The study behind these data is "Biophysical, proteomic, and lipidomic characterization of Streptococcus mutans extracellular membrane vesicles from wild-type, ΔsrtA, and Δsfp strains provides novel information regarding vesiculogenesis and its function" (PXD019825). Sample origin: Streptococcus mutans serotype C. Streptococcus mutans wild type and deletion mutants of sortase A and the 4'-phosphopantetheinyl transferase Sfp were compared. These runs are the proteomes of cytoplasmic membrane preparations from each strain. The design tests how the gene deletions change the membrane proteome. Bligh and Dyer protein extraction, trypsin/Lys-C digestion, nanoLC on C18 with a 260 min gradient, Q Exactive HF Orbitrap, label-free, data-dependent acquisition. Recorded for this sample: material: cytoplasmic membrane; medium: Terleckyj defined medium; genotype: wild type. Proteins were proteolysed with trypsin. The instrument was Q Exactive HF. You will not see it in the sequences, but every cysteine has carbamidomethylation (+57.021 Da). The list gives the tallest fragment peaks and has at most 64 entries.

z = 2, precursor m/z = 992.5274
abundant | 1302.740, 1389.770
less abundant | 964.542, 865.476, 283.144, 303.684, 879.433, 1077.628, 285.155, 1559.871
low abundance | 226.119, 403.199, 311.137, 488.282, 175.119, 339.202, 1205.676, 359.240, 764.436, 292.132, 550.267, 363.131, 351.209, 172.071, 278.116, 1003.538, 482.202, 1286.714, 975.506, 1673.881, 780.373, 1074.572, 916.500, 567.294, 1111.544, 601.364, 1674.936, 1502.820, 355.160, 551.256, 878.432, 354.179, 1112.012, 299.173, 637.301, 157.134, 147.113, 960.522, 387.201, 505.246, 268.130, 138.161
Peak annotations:
| m/z | ion |
|---|---|
| 1302.740 | y11 |
| 1389.770 | y12 |
| 964.542 | y8 |
| 865.476 | y7 |
| 283.144 | a2 |
| 1077.628 | y9 |
| 285.155 | int NGL |
| 1559.871 | y14 |
| 226.119 | int PQ |
| 311.137 | b2 |
| 488.282 | y4 |
| 175.119 | y1 |
| 339.202 | int PQL |
| 1205.676 | y10 |
| 359.240 | y3 |
| 764.436 | y6 |
| 172.071 | int NG |
| 482.202 | b4 |
| 601.364 | y5 |
Proposed peptide: FYNGLSPQLVTYIEALR
Certainty: 0.99
Formula: C93H142N22O26
Mass error: -3.2 ppm
Share of listed intensity explained: 71%
Cleavages seen: 14 of 16
Protein: ATP-dependent helicase/deoxyribonuclease subunit B (rexB, Q8DT75)
Residues: 905-921
Observed mass: 1983.040 Da
Residues the ladder does not order: F1-Y2, A15-L16